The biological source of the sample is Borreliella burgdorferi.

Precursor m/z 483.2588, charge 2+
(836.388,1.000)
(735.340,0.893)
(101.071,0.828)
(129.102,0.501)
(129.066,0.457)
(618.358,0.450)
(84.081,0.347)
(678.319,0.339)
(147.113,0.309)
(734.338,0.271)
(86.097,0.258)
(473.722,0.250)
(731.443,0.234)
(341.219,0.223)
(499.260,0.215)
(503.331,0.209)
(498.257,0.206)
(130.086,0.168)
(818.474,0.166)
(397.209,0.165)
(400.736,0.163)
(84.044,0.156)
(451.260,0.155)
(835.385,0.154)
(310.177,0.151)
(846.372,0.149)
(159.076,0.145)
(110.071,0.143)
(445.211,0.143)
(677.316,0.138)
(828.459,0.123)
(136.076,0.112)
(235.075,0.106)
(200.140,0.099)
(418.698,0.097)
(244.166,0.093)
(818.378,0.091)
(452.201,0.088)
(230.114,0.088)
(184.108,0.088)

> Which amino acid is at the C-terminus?
It is lysine (K).

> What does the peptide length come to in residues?
8 residues in total.

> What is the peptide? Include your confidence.
M[Oxidation]SIDSIRK
Confidence in the match: 0.99

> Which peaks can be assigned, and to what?
147.113: y1 | 503.331: y4 | 618.358: y5 | 731.443: y6 | 818.474: y7 | 235.075: b2 | 129.102: y1-H2O | 130.086: y1-NH3 | 400.736: y7-H2O^2 | 451.260: prec-CH4SO^2 | 84.081: immonium K-NH3 | 86.097: immonium L/I

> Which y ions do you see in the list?
y1, y4, y5, y6 and y7.

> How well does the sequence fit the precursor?
Error in ppm: +1.9 (calculated m/z 483.2579).

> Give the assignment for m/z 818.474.
The peak at m/z 818.474 is the ion y7, which here means the last 7 residues (SIDSIRK), charge 1+.